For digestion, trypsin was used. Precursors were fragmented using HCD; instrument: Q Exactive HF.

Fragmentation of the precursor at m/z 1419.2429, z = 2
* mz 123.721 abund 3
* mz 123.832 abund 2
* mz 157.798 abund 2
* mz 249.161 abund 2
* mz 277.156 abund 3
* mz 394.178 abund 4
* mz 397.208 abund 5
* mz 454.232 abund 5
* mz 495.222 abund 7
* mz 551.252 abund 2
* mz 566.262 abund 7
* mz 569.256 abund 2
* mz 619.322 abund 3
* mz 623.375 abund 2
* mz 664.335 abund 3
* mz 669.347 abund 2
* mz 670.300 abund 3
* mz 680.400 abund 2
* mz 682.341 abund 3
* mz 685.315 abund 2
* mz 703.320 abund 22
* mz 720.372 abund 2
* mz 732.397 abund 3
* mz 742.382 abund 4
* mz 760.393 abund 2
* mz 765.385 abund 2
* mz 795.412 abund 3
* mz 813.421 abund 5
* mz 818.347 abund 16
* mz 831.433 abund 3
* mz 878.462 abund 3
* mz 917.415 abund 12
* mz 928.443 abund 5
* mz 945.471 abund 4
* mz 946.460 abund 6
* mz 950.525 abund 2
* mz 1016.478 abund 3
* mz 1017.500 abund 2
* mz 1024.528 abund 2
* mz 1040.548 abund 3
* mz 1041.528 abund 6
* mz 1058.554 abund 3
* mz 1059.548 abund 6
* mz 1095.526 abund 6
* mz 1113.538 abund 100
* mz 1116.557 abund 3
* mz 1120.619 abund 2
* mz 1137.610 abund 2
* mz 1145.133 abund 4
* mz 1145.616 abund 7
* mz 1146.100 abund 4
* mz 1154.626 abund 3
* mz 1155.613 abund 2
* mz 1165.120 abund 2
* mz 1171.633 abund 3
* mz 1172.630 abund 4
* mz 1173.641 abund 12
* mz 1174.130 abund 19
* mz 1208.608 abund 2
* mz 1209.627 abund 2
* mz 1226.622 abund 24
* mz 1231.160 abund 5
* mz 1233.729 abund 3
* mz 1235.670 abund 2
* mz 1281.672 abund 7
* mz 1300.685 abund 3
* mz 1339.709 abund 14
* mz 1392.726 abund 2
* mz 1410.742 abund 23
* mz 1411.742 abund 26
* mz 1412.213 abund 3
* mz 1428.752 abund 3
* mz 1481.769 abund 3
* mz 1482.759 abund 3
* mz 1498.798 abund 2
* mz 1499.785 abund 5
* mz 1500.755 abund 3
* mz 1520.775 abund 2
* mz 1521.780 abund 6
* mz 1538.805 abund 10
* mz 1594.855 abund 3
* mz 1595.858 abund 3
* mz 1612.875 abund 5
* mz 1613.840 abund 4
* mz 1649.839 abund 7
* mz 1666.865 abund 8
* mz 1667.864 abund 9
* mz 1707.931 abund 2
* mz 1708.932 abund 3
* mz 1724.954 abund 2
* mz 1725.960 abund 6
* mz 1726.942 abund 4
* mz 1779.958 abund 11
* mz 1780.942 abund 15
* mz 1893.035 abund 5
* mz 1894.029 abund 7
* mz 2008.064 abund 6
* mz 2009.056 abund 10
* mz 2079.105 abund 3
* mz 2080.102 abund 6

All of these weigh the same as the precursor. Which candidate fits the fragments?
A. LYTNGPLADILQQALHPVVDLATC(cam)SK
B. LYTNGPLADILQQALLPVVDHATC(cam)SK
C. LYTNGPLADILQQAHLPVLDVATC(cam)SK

B (LYTNGPLADILQQALLPVVDHATC(cam)SK). Per candidate, the matched b and y ions number 19 for A, 25 for B and 18 for C.

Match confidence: very high, 99%
Fragment ions:
  249.161 a2+
  277.156 b2+
  394.178 y3+
  397.208 internal PLAD
  495.222 y4+
  566.262 y5+
  619.322 internal PVVDHA
  623.375 internal PLADIL
  685.315 y6-H2O+
  703.320 y6+
  742.382 b7-NH3+
  813.421 b8-NH3+
  818.347 y7+
  917.415 y8+
  928.443 b9-NH3+
  945.471 b9+
  1016.478 y9+
  1040.548 b10-H2O+
  1041.528 b10-NH3+
  1058.554 b10+
  1095.526 y10-H2O+
  1113.538 y10+
  1145.133 y21++
  1154.626 b11-NH3+
  1165.120 y22-NH3++
  1171.633 b11+
  1173.641 y22++
  1208.608 y11-H2O+
  1226.622 y11+
  1281.672 b12-H2O+
  1339.709 y12+
  1392.726 y13-H2O+
  1410.742 y13+
  1411.742 y13+ 13C
  1481.769 b14-NH3+
  1498.798 b14+
  1520.775 y14-H2O+
  1521.780 y14-NH3+
  1538.805 y14+
  1594.855 b15-NH3+
  1595.858 b15-NH3+ 13C
  1649.839 y15-NH3+
  1666.865 y15+
  1667.864 y15+ 13C
  1707.931 b16-NH3+
  1708.932 b16-NH3+ 13C
  1724.954 b16+
  1779.958 y16+
  1893.035 y17+
  1894.029 y17+ 13C
  2008.064 y18+
  2009.056 y18+ 13C
  2079.105 y19+
  2080.102 y19+ 13C